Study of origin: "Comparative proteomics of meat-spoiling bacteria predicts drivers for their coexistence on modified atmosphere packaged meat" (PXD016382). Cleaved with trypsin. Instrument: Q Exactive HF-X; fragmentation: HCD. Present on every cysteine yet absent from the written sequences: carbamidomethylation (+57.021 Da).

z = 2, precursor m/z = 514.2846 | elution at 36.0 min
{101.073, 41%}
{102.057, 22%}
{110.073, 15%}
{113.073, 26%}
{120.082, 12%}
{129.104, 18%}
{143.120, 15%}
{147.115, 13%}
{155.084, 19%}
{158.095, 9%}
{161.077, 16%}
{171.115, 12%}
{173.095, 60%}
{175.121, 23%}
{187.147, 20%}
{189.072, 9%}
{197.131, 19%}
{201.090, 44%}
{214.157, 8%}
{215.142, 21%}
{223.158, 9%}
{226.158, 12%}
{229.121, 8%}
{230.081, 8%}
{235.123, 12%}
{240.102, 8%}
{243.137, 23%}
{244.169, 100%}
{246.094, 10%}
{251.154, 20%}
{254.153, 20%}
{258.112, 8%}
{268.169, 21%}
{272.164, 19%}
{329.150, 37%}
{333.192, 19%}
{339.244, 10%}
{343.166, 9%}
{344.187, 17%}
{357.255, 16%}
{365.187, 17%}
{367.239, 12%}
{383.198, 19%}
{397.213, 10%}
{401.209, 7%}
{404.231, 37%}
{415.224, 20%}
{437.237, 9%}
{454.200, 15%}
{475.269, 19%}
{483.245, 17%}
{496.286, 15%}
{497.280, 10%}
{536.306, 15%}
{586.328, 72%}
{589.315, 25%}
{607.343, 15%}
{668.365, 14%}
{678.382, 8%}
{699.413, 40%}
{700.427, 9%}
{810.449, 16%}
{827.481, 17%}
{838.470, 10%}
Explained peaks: [(147.12, "y_1 +K"), (244.17, "y_2 +P"), (357.26, "y_3 +I"), (586.33, "y_6 +GGD"), (699.41, "y_7 +L"), (827.48, "y_8 +Q"), (201.09, "b_2 +AE"), (329.15, "b_3 +Q"), (129.10, "y_1-H2O"), (226.16, "y_2-H2O"), (339.24, "y_3-H2O"), (810.45, "y_8-NH3"), (173.10, "a_2"), (230.08, "int. GGD"), (343.17, "int. LGGD"), (383.20, "int. GDIP"), (101.07, "Imm-Q"), (102.06, "Imm-E")]
Match: AEQLGGDIPK
Match confidence: 99%
Modifications: none
Bonds covered: 6 of 9
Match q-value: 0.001
Source protein: 3-dehydroquinate dehydratase (aroD, A0A1D2KP01)
Position in protein: 164-173